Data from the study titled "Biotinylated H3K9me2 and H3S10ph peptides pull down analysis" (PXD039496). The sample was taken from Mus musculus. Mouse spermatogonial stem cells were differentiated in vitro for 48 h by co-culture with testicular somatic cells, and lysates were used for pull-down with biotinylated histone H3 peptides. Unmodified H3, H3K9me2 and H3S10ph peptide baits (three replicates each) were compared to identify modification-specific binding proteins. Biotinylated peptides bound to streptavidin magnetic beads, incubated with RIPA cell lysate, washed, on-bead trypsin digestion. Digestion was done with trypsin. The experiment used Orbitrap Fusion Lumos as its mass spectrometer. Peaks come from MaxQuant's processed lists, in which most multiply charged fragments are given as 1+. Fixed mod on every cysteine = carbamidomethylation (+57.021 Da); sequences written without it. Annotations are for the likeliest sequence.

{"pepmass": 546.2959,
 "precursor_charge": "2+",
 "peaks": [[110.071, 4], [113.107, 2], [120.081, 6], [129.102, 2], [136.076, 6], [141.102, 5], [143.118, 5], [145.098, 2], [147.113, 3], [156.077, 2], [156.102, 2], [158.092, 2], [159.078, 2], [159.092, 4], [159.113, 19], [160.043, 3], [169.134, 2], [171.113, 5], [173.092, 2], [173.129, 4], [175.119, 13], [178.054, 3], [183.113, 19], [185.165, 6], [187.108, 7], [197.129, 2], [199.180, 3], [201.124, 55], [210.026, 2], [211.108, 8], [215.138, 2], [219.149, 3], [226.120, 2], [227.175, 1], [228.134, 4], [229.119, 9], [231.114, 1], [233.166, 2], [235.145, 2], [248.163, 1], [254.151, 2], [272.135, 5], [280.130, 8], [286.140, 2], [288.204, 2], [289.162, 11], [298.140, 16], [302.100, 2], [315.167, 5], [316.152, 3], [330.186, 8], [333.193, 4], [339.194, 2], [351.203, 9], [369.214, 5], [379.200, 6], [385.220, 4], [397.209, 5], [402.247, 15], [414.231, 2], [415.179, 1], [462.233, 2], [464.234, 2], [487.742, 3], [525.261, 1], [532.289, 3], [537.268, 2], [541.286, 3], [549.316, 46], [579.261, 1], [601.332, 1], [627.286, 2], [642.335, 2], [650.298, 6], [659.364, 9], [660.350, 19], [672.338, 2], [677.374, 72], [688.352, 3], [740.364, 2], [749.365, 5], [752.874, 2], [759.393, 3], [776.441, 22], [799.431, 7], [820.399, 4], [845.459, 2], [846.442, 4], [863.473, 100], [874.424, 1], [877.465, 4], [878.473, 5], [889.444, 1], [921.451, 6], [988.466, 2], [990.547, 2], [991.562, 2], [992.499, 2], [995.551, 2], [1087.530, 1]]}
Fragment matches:
imm. F: 120.081
y1-NH3+: 158.092
VS-CO internal: 159.113
y1+: 175.119
VS internal: 187.108
a2+: 201.124
b2-H2O+: 211.108
VQ internal: 228.134
b2+: 229.119
y2-NH3+: 272.135
y2+: 289.162
b3-H2O+: 298.140
SVQ internal: 315.167
b3+: 316.152
y5++: 339.194
y3-NH3+: 385.220
b4-H2O+: 397.209
y3+: 402.247
SVQF internal: 462.233
y4-NH3+: 532.289
y4+: 549.316
y5-NH3+: 660.350
b6-H2O+: 672.338
y5+: 677.374
y6+: 776.441
y7-H2O+: 845.459
y7-NH3+: 846.442
y7+: 863.473
Assignment: EVSVQFLNR
Probability: 0.99
Modifications: none
Chemical formula: C48H78N14O15
Precursor error: +0.1 ppm
Matched intensity: 66%
Bonds covered: 7 of 8
Protein match: Probable ATP-dependent RNA helicase DDX10 (Ddx10, Q80Y44)
Protein positions: 618-626
Taxon: Mus musculus
Observed mass: 1090.577 Da
Order not shown by the fragments: E1-V2